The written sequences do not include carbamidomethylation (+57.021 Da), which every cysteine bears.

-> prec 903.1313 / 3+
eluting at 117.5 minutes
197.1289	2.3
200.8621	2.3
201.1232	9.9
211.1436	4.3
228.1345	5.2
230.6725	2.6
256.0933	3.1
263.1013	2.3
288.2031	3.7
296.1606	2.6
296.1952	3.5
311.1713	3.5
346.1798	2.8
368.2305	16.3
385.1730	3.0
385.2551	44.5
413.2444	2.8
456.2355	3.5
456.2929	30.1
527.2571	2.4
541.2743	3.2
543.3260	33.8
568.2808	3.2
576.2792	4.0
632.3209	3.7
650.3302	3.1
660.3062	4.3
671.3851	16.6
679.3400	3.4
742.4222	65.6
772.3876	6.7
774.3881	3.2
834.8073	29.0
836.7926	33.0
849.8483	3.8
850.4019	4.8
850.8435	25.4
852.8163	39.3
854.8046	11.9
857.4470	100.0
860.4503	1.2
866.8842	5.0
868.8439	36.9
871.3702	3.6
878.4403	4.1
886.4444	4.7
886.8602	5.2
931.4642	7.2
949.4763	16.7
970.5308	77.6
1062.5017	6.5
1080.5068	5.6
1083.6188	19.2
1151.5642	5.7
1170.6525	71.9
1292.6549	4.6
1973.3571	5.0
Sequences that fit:
#1 VAGTWYSLAMAASDISLLDAQSAPLR [99%]
Molecular formula: C120H191N31O38S | Precursor error: +1.2 ppm | Matched intensity: 67% | Bond coverage: 15 of 25 | Observed mass: 2706.372 Da | Order not fixed by the main ion series: V1-G3, T4-L8, A12-I15, L25-R26
Annotation:
197.1289	2.3 "?"
200.8621	2.3 "?"
201.1232	9.9 "internal-SL"
211.1436	4.3 "internal-PL"
228.1345	5.2 "b3"
230.6725	2.6 "?"
256.0933	3.1 "?"
263.1013	2.3 "?"
288.2031	3.7 "y2"
296.1606	2.6 "?"
296.1952	3.5 "?"
311.1713	3.5 "b4-H2O"
346.1798	2.8 "?"
368.2305	16.3 "y3-NH3"
385.1730	3.0 "?"
385.2551	44.5 "y3"
413.2444	2.8 "?"
456.2355	3.5 "?"
456.2929	30.1 "y4"
527.2571	2.4 "?"
541.2743	3.2 "?"
543.3260	33.8 "y5"
568.2808	3.2 "?"
576.2792	4.0 "?"
632.3209	3.7 "?"
650.3302	3.1 "?"
660.3062	4.3 "b6-H2O"
671.3851	16.6 "y6"
679.3400	3.4 "?"
742.4222	65.6 "y7"
772.3876	6.7 "?"
774.3881	3.2 "?"
834.8073	29.0 "?"
836.7926	33.0 "?"
849.8483	3.8 "?"
850.4019	4.8 "?"
850.8435	25.4 "?"
852.8163	39.3 "?"
854.8046	11.9 "?"
857.4470	100.0 "y8"
860.4503	1.2 "?"
866.8842	5.0 "?"
868.8439	36.9 "?"
871.3702	3.6 "?"
878.4403	4.1 "b8"
886.4444	4.7 "?"
886.8602	5.2 "?"
931.4642	7.2 "b9-H2O"
949.4763	16.7 "b9"
970.5308	77.6 "y9"
1062.5017	6.5 "b10-H2O"
1080.5068	5.6 "b10"
1083.6188	19.2 "y10"
1151.5642	5.7 "b11"
1170.6525	71.9 "y11"
1292.6549	4.6 "?"
1973.3571	5.0 "?"

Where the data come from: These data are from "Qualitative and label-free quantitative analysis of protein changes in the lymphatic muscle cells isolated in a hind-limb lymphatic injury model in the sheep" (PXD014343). Derived from Ovis aries. Sample details: material: primary lymphatic muscle cells (cultured); medium: DMEM high glucose with 10% fetal bovine serum; pooling: cells pooled from three sheep by leg of origin. The digesting enzyme was trypsin. Instrument of acquisition: Q Exactive.